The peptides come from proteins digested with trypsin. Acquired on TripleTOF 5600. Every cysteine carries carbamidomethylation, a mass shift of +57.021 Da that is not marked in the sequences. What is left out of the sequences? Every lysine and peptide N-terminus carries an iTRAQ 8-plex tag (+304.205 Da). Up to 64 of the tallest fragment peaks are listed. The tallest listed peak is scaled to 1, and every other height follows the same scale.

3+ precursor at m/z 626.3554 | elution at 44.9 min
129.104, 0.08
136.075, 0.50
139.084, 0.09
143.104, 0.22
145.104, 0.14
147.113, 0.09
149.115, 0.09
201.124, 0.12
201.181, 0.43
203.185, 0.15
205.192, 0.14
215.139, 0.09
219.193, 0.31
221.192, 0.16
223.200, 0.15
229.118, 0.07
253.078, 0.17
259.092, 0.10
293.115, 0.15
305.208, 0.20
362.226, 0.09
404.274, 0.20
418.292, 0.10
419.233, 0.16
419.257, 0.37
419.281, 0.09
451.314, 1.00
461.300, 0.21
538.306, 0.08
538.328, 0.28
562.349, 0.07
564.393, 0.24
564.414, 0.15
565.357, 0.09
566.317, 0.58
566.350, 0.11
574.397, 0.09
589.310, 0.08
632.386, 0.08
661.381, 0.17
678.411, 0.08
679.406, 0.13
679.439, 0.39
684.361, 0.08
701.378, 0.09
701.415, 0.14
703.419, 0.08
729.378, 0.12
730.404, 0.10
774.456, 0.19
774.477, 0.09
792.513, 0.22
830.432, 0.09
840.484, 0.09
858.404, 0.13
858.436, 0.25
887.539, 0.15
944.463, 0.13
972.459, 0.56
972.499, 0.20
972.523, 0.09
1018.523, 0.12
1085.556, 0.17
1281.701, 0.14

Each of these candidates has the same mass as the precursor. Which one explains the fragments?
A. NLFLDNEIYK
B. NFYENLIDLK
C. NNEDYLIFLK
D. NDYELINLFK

B.

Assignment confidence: 0.99
Marked peaks:
ion	m/z
y1	451.31
b2	566.32
b5	972.46
immonium Y	136.08
y3	679.44
b1	419.26
a2	538.33
b4	858.44
y2	564.39
y4	792.51
b6	1085.56
b3	729.38
internal-ID-CO	201.12
a4	830.43
a3	701.38
internal-ID	229.12